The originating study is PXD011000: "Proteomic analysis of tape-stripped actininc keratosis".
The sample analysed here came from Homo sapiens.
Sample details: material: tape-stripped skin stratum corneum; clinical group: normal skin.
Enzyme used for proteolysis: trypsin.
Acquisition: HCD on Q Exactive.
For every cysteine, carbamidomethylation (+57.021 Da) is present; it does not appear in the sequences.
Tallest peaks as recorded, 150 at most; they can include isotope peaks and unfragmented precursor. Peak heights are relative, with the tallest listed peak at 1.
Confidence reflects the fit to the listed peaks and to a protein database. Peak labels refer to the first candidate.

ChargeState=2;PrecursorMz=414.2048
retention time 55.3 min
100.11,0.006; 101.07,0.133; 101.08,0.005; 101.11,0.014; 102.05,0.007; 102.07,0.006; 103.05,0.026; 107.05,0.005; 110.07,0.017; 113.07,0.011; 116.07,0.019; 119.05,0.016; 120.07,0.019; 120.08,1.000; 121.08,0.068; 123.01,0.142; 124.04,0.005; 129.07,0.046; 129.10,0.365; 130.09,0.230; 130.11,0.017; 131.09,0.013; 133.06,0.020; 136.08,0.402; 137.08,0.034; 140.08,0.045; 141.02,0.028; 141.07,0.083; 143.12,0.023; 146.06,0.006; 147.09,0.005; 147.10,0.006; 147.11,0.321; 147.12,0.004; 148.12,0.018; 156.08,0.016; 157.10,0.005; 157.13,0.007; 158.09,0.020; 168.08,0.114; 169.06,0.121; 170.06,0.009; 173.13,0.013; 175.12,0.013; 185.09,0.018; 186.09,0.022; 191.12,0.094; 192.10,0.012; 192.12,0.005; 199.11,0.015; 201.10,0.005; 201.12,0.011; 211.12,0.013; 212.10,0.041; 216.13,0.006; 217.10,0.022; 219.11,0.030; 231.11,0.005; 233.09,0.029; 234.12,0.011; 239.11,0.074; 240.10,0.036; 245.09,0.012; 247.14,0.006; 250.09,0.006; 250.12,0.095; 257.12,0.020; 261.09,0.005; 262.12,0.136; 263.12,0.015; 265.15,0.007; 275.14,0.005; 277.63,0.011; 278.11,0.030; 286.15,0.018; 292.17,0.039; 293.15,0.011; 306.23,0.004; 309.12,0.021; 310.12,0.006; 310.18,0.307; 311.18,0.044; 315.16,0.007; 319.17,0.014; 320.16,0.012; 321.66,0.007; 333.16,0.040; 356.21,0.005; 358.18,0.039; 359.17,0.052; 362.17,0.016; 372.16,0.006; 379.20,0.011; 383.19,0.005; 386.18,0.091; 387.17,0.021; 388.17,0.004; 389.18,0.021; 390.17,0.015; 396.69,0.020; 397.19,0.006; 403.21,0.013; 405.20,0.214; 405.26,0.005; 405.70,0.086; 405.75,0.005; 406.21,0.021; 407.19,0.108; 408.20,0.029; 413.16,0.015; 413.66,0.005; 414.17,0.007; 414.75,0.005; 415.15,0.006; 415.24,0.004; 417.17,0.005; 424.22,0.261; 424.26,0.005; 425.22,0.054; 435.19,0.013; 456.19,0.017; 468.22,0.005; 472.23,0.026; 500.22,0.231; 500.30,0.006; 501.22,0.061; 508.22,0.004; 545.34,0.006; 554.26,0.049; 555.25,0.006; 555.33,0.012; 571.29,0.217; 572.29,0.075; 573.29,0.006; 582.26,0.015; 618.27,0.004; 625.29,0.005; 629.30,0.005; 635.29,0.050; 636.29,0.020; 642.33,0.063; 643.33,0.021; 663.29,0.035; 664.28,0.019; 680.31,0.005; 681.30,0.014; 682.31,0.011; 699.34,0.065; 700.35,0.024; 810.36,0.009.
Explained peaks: 147.11 is y1 +K | 310.18 is y2 +Y | 424.22 is y3 +N | 571.29 is y4 +F | 286.15 is y4++ | 642.33 is y5 +A | 321.66 is y5++ | 699.34 is y6 +G | 186.09 is b2 +QG | 257.12 is b3 +A | 681.30 is b6 +FNY | 129.10 is y1-H2O | 130.09 is y1-NH3 | 292.17 is y2-H2O | 293.15 is y2-NH3 | 406.21 is y3-H2O | 407.19 is y3-NH3 | 554.26 is y4-NH3 | 277.63 is y4-NH3++ | 625.29 is y5-NH3 | 168.08 is b2-H2O | 169.06 is b2-NH3 | 239.11 is b3-H2O | 240.10 is b3-NH3 | 386.18 is b4-H2O | 387.17 is b4-NH3 | 500.22 is b5-H2O | 663.29 is b6-H2O | 101.07 is a1 | 158.09 is a2 | 405.20 is prec-H2O++ | 129.07 is internal-GA | 191.12 is internal-AF-CO | 219.11 is internal-AF | 234.12 is internal-FN-CO | 250.12 is internal-NY-CO | 262.12 is internal-FN | 278.11 is internal-NY | 333.16 is internal-AFN | 101.11 is Imm-K | 120.08 is Imm-F | 136.08 is Imm-Y | 121.08 is Imm-F isotope | 130.11 is y1-H2O isotope | 131.09 is y1-NH3 isotope | 137.08 is Imm-Y isotope | 148.12 is y1 isotope | 170.06 is b2-NH3 isotope | 192.12 is internal-AF-CO isotope | 263.12 is internal-FN isotope | 311.18 is y2 isotope | 388.17 is b4-NH3 isotope | 405.70 is prec-H2O++ isotope | 408.20 is y3-NH3 isotope | 425.22 is y3 isotope | 572.29 is y4 isotope | 573.29 is y4 2nd isotope | 643.33 is y5 isotope | 664.28 is b6-H2O isotope | 682.31 is b6 isotope | 700.35 is y6 isotope
Call: QGAFNYK 0.99
Modified residues: none | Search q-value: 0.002 | Protein match: Prolactin-inducible protein (PIP, P12273) | Location: 79-85 | Protein's organism: Homo sapiens | Measured neutral mass: 826.395 Da | Cleavage: one end was not made by the enzyme | Order taken from the database: none